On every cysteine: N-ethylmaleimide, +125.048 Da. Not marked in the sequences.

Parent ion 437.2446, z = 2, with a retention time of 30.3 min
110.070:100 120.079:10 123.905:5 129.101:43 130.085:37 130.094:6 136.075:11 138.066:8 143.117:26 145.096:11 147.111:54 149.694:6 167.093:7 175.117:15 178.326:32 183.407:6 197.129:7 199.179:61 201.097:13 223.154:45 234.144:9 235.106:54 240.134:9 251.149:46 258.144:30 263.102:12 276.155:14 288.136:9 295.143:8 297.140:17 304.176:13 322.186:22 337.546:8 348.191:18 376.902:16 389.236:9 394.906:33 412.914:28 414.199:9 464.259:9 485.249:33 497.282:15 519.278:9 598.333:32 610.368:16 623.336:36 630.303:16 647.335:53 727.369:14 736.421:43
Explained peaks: {"147.111": "y1", "276.155": "y2", "389.236": "y3", "623.336": "y5", "736.421": "y6", "251.149": "b2", "322.186": "b3", "485.249": "b4", "598.333": "b5", "727.369": "b6", "129.101": "y1-H2O", "130.085": "y1-NH3", "258.144": "y2-H2O", "304.176": "b3-H2O", "223.154": "a2", "235.106": "AY internal", "348.191": "LAY internal", "110.070": "imm H", "136.075": "imm Y"}
Candidate peptides: {"HLAYLEK": "confident, 99%"}
Chemical formula: C41H64N10O11
Calculated monoisotopic mass: 872.4756 Da
Cleavages seen: 6 of 6
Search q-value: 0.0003
Residues whose order the peaks leave open: none

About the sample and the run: The study's record names Yarrowia lipolytica and Rhodotorula toruloides. Sample details: strain: IFO0880; material: cells; method: label-free data-dependent acquisition, Orbitrap Fusion Lumos. Digested with trypsin. Which fragmentation method? HCD.